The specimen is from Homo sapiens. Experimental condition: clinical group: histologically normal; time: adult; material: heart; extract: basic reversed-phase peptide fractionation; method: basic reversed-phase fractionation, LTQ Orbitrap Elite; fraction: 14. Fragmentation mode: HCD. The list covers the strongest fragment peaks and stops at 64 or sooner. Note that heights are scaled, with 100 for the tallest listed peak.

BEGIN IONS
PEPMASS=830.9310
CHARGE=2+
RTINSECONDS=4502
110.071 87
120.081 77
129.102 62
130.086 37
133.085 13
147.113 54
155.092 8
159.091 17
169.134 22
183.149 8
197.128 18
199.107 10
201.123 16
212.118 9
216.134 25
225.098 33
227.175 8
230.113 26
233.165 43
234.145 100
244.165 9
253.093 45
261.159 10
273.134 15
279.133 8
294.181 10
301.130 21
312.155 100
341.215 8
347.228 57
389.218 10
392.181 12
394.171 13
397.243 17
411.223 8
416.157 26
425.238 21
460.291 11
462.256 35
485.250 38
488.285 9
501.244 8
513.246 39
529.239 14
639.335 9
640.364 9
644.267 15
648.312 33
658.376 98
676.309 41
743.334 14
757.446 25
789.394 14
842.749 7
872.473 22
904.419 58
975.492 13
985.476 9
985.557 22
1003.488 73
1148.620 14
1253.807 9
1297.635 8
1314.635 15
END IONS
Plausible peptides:
1. FLDHYLDVPVDLSK [0.99]
Modifications: none; Monoisotopic mass: 1659.8508 Da; Precursor mass error: -2.0 ppm; Cleavages seen: 10 of 13; Organism: Homo sapiens; Neutral mass: 1659.847 Da; Order not fixed by the main ion series: F1-L2, D3-H4, P9-V10
Peak labels: 147.113 is y(1)+ | 234.145 is y(2)+ | 347.228 is y(3)+ | 462.256 is y(4)+ | 658.376 is y(6)+ | 757.446 is y(7)+ | 872.473 is y(8)+ | 985.557 is y(9)+ | 1148.620 is y(10)+ | 261.159 is b(2)+ | 513.246 is b(4)+ | 676.309 is b(5)+ | 789.394 is b(6)+ | 904.419 is b(7)+ | 1003.488 is b(8)+ | 1314.635 is b(11)+ | 129.102 is y(1)-H2O+ | 130.086 is y(1)-NH3+ | 216.134 is y(2)-H2O+ | 640.364 is y(6)-H2O+ | 985.476 is b(8)-H2O+ | 233.165 is a(2)+ | 485.250 is a(4)+ | 648.312 is a(5)+ | 975.492 is a(8)+ | 169.134 is internal-VP-CO | 197.128 is internal-VP | 201.123 is internal-LS | 225.098 is internal-DH-CO | 253.093 is internal-DH | 273.134 is internal-HY-CO | 301.130 is internal-HY | 312.155 is internal-DVP | 392.181 is internal-YLD | 411.223 is internal-DVPV | 416.157 is internal-DHY | 425.238 is internal-LDVP | 529.239 is internal-LDHY | 110.071 is immonium H | 120.081 is immonium F